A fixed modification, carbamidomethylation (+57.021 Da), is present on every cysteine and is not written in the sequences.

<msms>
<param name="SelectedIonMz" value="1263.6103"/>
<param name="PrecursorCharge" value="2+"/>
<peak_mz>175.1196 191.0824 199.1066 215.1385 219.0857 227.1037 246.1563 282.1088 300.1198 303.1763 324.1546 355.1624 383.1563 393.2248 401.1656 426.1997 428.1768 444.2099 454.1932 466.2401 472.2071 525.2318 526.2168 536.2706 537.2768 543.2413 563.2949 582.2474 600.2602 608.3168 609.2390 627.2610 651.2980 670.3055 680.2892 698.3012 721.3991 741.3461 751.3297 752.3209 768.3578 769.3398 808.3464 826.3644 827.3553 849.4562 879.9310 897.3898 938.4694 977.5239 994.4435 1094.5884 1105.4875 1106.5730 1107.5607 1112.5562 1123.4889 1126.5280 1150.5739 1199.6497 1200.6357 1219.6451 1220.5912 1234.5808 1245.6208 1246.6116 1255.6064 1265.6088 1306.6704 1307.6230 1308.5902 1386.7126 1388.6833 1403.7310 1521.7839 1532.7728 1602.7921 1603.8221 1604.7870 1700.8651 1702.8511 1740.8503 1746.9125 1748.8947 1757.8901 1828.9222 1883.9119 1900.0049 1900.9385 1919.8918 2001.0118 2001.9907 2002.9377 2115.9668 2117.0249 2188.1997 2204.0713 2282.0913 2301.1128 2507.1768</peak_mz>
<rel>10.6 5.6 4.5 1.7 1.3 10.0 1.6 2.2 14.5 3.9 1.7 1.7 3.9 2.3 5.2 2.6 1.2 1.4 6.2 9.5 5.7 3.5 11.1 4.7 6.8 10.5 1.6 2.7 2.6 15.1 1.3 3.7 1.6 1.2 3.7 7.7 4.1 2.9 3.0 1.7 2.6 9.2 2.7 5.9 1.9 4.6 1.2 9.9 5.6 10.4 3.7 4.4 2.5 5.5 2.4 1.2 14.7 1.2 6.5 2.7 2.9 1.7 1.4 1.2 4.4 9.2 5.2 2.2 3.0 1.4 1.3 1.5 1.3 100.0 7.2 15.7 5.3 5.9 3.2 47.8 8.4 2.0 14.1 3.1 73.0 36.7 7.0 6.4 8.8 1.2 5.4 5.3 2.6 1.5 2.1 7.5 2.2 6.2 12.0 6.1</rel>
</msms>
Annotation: y(1) at 175.1196, a(2) at 199.1066, b(2) at 227.1037, int. PSD-H2O at 282.1088, int. PSD at 300.1198, y(2) at 303.1763, b(3) at 324.1546, int. GPAE at 355.1624, int. PSDT at 401.1656, y(3) at 466.2401, int. PSDTA at 472.2071, b(5) at 526.2168, y(4) at 537.2768, int. PSDTAA at 543.2413, y(5) at 608.3168, b(6) at 627.2610, a(7) at 670.3055, b(7)-H2O at 680.2892, b(7) at 698.3012, y(6) at 721.3991, a(8) at 741.3461, b(8)-H2O at 751.3297, b(8) at 769.3398, b(9)-H2O at 808.3464, b(9) at 826.3644, y(7) at 849.4562, y(8) at 977.5239, b(11) at 994.4435, b(12)-H2O at 1105.4875, y(9) at 1106.5730, b(12) at 1123.4889, y(22)++ at 1150.5739, y(10) at 1219.6451, y(11) at 1306.6704, y(12)-NH3 at 1386.7126, y(12) at 1403.7310, y(13) at 1532.7728, y(14) at 1603.8221, y(15) at 1700.8651, y(16)-NH3 at 1740.8503, y(16) at 1757.8901, y(17) at 1828.9222, y(19) at 2001.0118, y(22)-H2O at 2282.0913
Possible peptides:
1. PEPSDTAAGPAEPSLEQQIAAYQR (confidence 99%)
Molecular formula: C108H168N30O40 | Mass error: +1.0 ppm | Intensity explained: 70% | Cleavages seen: 21 of 23 | Organism: Streptomyces rimosus | Neutral mass: 2525.206 Da | Cleavage: one end was not made by the enzyme | Stretches of unproven order: P1-E2, S4-D5

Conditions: The sample material stems from Streptomyces rimosus subsp. rimosus. Sample details: material: cells. Proteins were subjected to digestion with trypsin. Note that the instrument was Q Exactive HF. Charge deconvolution was applied to those fragments whose charge was readable.